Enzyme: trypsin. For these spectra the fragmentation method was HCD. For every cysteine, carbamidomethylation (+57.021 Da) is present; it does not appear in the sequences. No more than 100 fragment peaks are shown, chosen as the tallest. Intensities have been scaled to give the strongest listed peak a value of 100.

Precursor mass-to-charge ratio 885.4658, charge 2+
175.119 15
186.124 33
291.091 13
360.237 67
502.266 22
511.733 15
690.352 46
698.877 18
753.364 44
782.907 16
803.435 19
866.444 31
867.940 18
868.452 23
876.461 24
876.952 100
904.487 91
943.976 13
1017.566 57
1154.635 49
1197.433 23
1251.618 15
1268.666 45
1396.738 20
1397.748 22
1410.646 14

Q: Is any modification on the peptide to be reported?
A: None.

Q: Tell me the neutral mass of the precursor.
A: It comes to 1768.917 Da, via (m/z − 1.00728) × 2.

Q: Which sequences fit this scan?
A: {"STGKQNHITITNDKGR": "99%"}

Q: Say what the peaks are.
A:
  876.952 precursor-NH3++
  904.487 y8
  360.237 y3
  1017.566 y9
  1154.635 y10
  690.352 y6
  1268.666 y11
  753.364 b7
  186.124 int(GK)
  866.444 b8
  876.461 precursor-H2O++
  502.266 b5
  1397.748 y12 isotope
  1396.738 y12
  803.435 y7
  698.877 y12++
  782.907 y14-NH3++
  175.119 y1

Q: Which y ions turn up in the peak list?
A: y1, y3, y6, y7, y8, y9, y10, y11 and y12.

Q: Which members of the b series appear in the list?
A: b5, b7 and b8.